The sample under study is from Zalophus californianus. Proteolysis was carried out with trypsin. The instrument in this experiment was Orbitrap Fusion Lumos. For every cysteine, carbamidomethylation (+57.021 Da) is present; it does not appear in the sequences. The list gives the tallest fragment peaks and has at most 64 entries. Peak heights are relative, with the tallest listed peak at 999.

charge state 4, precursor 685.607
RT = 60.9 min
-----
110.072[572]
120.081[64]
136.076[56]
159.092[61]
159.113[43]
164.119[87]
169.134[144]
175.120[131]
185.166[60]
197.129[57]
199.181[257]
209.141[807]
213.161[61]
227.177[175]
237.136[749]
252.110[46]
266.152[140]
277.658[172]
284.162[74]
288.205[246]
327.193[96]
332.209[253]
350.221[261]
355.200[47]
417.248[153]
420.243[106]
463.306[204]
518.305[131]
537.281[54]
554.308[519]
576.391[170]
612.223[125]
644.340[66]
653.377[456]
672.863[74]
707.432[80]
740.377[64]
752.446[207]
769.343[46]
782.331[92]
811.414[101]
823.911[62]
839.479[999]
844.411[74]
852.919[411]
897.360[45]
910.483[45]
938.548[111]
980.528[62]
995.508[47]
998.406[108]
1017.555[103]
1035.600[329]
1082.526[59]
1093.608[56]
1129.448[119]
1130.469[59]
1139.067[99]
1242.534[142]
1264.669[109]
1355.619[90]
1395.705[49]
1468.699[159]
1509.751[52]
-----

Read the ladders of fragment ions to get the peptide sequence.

With m/z 685.607 and charge 4+, the precursor has a neutral mass of 2738.399 Da.

With water plus a proton (19.018) as the starting point, the y ladder from the C-terminus reads:
y1 175.120: +156.102 = R
y2 288.205: +113.085 = L/I
y3 417.248: +129.043 = E
y4 554.308: +137.060 = H
y5 653.377: +99.069 = V
y6 752.446: +99.069 = V
y7 839.479: +87.033 = S
y8 938.548: +99.069 = V
y9 1035.600: +97.052 = P
y 1264.669: +229.069 = tentatively D + N, order unknown
y 1395.705: +131.036 = M
y 1509.751: +114.046 = N
Last y ion to whole peptide (MH+): 1229.66 = a gap, not read here

Reading the b ions from the N-terminus, with a proton (1.007) as the start:
b2 237.136: +236.129 = tentatively H + V, order unknown
b3 350.221: +113.085 = L/I
b4 463.306: +113.085 = L/I
b5 576.391: +113.085 = L/I
b6 707.432: +131.041 = M
b 980.528: +273.096 = tentatively C(+57.02) + L/I, or S + W, order unknown
b 1093.608: +113.080 = L/I

b 1093.608 plus y 1509.751 differs from the neutral mass plus two protons by 137.05 = H

From these steps alone: [gap 236.129]LLLM[gap 273.096]LHNM[gap 229.069]PVSVVHELR. Mass does not tell L from I, so L stands for either.

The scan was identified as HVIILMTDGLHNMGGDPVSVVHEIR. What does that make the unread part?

236.129 Da is HV, whose residues add up to 236.127.
273.096 Da is TDG, whose residues add up to 273.096.
229.069 Da is GGD, whose residues add up to 229.070.
Whole peptide: calculated 2738.400 Da, measured 2738.399.

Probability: 99%
Peaks accounted for:
- 110.072: imm(H)
- 169.134: internal PV-CO
- 175.120: y1
- 185.166: internal VI-CO
- 197.129: internal PV
- 199.181: internal II-CO
- 209.141: a2
- 213.161: internal VI
- 227.177: internal II
- 237.136: b2
- 252.110: internal HN
- 266.152: internal PVS-H2O
- 277.658: y4²⁺
- 284.162: internal PVS
- 288.205: y2
- 327.193: y5²⁺
- 332.209: b3-H2O
- 350.221: b3
- 417.248: y3
- 420.243: y7²⁺
- 463.306: b4
- 518.305: y9²⁺
- 537.281: y4-NH3
- 554.308: y4
- 576.391: b5
- 653.377: y5
- 672.863: b12²⁺
- 707.432: b6
- 752.446: y6
- 823.911: y15²⁺
- 839.479: y7
- 844.411: b16-NH3²⁺
- 852.919: b16²⁺
- 938.548: y8
- 980.528: b9
- 1035.600: y9
- 1082.526: y20²⁺
- 1093.608: b10
- 1139.067: y21²⁺
- 1264.669: y12
- 1395.705: y13
- 1509.751: y14